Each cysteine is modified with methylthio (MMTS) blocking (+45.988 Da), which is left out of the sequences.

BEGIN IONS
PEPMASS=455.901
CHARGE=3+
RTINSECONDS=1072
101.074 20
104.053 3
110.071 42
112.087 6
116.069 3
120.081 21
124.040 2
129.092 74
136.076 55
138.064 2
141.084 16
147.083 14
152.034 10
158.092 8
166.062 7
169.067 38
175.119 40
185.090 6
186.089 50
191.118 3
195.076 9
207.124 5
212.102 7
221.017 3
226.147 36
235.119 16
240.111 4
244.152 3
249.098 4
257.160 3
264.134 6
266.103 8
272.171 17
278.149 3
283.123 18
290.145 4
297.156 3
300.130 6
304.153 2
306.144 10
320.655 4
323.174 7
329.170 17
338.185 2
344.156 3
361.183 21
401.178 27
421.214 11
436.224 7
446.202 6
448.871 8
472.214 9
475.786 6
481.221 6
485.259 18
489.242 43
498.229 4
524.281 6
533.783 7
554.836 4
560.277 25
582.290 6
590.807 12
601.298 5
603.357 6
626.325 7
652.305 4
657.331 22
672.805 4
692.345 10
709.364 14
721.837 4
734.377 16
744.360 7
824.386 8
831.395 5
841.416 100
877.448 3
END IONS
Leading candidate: GQNPKPSPAQADR
Confidence in the match: near certain
PTMs: none | Formula: C56H92N20O20 | Calculated mass: 1364.6797 Da | Matched intensity: 44% | From protein: Zinc finger CCCH-type containing 18 (ZC3H18, A0A8V0XY26) | Residues: 915-927 | Observed mass: 1364.681 Da | Residues the ladder does not order: G1-Q2
Assigned peaks:
y_1	175.119
y_2	290.145
y_3	361.183
y_4	489.242
y_5	560.277
y_6	657.331
y_6(2+)	329.170
y_7	744.360
y_8	841.416
y_8(2+)	421.214
y_9(2+)	485.259
y_10(2+)	533.783
y_11(2+)	590.807
b_2	186.089
b_3	300.130
b_7	709.364
b_9	877.448
y_3-NH3	344.156
y_4-NH3	472.214
y_6-NH3(2+)	320.655
y_8-NH3	824.386
y_11-NH3(2+)	582.290
b_7-NH3	692.345
a_2	158.092
int. NP	212.102
int. PAQ	297.156
R-NH3 immonium	112.087

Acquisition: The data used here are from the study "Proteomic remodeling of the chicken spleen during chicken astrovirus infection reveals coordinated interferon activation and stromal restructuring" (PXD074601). Biological source: Gallus gallus. Spleen homogenized in SDS buffer, FASP digestion with trypsin/LysC after TCEP reduction and MMTS alkylation; nanoAcquity UPLC RP-18 160 min gradient, Q Exactive, data-dependent top-12 MS/MS, label-free quantification. Sample conditions: strain: specific-pathogen-free White Leghorn; material: spleen; time: 4 days post-infection. Enzyme: trypsin. The instrument used was Q Exactive.